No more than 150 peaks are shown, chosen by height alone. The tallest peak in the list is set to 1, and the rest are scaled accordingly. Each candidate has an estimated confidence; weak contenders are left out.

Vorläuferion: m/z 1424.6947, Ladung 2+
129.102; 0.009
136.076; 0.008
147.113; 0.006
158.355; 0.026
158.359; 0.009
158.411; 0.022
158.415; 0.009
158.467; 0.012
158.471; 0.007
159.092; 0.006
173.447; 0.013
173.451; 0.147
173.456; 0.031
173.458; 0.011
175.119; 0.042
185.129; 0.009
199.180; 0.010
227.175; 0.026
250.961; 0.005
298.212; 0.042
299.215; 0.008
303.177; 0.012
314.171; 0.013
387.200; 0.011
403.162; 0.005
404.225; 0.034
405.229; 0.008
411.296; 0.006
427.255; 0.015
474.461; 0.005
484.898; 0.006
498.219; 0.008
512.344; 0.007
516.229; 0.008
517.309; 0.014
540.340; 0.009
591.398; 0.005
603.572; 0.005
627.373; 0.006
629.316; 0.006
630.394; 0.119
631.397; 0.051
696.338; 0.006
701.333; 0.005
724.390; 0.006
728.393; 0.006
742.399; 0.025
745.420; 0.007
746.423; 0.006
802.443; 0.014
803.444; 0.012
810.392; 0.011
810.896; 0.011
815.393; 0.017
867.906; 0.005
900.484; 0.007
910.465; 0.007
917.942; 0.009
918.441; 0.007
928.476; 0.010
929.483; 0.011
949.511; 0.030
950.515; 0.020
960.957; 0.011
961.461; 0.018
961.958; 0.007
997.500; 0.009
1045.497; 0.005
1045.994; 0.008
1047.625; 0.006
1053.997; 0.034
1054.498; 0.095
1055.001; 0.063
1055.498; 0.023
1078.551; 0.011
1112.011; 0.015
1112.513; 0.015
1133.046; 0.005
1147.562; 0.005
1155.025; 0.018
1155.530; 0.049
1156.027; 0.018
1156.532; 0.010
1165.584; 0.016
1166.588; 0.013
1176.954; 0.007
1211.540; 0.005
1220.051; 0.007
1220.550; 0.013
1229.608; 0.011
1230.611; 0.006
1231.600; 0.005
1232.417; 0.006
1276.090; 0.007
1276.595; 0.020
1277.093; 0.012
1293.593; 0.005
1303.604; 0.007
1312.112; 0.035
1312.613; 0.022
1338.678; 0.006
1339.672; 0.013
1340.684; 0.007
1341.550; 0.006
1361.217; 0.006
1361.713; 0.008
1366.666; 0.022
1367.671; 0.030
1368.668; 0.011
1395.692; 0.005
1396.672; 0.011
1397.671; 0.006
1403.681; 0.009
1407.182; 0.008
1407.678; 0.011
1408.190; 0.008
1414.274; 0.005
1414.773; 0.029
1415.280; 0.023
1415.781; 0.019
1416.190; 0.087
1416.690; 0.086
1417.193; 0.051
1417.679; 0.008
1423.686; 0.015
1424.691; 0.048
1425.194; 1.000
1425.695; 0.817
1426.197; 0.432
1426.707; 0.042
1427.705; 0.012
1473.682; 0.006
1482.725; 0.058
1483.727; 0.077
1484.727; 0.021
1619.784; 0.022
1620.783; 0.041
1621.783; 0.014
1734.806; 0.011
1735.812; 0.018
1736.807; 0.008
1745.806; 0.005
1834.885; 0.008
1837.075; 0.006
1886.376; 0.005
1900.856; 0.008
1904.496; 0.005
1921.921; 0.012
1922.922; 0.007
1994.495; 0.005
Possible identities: {"ILALESDWSVDHGPYSEFGDLLTQR": "almost certain"}
PTMs: none; Chemical formula: C128H190N32O42; Explained intensity: 29%; Bond coverage: 20 of 24; Source protein: Aldehyde oxidoreductase (SMUL_2101, A0AA86AMD8); Residues: 476-500; Stretches of unproven order: S9-V10, G13-Y15
What each peak is: y1 = 175.119, y2 = 303.177, y3 = 404.225, y4 = 517.309, y5 = 630.394, y6 = 745.420, y7 = 802.443, y8 = 949.511, y9 = 1078.551, y10 = 1165.584, y13 = 1482.725, y14 = 1619.784, y14²⁺ = 810.392, y15 = 1734.806, y15²⁺ = 867.906, y17²⁺ = 960.957, y18²⁺ = 1053.997, y20²⁺ = 1155.025, y22²⁺ = 1276.090, b2 = 227.175, b3 = 298.212, b4 = 411.296, b5 = 540.340, b6 = 627.373, b7 = 742.399, b8 = 928.476, b11 = 1229.608, b12 = 1366.666, y3-NH3 = 387.200, y6-NH3 = 728.393, b7-H2O = 724.390, b8-H2O = 910.465, b9-H2O = 997.500, a2 = 199.180, a5 = 512.344, a8 = 900.484, parent-NH3²⁺ = 1416.190, parent²⁺ = 1424.691, internal-LA = 185.129, internal-ALE = 314.171, internal-LALE = 427.255, imm Y = 136.076, imm W = 159.092, b3 13C = 299.215, y3 13C = 405.229, y5 13C = 631.397, y6 13C = 746.423, y7 13C = 803.444, y14²⁺ 13C = 810.896, b8 13C = 929.483, y8 13C = 950.515, y17²⁺ 13C = 961.461, y17²⁺ 13C2 = 961.958, y10 13C = 1166.588, b11 13C = 1230.611, b12 13C = 1367.671, b12 13C2 = 1368.668, parent-NH3²⁺ 13C = 1416.690, parent-NH3²⁺ 13C2 = 1417.193, y13 13C = 1483.727, y13 13C2 = 1484.727, y14 13C = 1620.783, y14 13C2 = 1621.783, y15 13C = 1735.812, y15 13C2 = 1736.807

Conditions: Species listed for the study: Sulfurospirillum multivorans and Sulfurospirillum cavolei NBRC 109482. Sample conditions: material: cells; extract: crude extract, short SDS gel cleanup. Cleavage enzyme: trypsin. The mass spectrometer used was Orbitrap Fusion, with HCD as the fragmentation method.